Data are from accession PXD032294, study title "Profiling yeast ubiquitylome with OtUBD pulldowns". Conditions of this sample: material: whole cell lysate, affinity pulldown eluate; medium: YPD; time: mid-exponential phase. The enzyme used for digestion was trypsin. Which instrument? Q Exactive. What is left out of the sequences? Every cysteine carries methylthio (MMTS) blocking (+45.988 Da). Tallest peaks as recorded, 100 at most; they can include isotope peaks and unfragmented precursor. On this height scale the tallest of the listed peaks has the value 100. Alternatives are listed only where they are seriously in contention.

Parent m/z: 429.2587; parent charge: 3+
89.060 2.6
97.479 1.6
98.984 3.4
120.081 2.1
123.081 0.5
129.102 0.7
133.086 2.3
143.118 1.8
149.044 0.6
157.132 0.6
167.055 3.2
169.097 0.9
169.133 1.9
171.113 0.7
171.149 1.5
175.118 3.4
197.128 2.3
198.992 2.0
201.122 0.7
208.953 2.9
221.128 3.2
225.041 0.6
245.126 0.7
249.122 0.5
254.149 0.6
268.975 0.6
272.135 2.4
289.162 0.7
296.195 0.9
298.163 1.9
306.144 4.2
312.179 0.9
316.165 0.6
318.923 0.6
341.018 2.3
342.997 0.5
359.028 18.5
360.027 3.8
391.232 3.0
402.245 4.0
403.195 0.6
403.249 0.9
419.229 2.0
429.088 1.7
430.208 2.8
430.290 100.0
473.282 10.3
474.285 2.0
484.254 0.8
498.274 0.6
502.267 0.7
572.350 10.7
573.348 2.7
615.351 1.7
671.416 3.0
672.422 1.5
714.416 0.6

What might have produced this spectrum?
TFGIPVVVAINR (prob. 99%)

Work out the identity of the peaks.
572.350 y(5)
473.282 y(4)
306.144 b(3)
402.245 y(3)
175.118 y(1)
221.128 a(2)
391.232 a(4)
671.416 y(6)
573.348 y(5) iso1
272.135 y(2)-NH3
197.128 PV internal
120.081 F immonium
474.285 y(4) iso1
419.229 b(4)
169.133 PV-CO internal
143.118 GI-CO internal
615.351 b(6)
672.422 y(6) iso1
403.249 y(3) iso1
296.195 PVV internal
289.162 y(2)
171.113 GI internal
498.274 b(5)-H2O
714.416 b(7)
249.122 b(2)

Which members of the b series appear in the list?
b2, b3, b4, b6 and b7.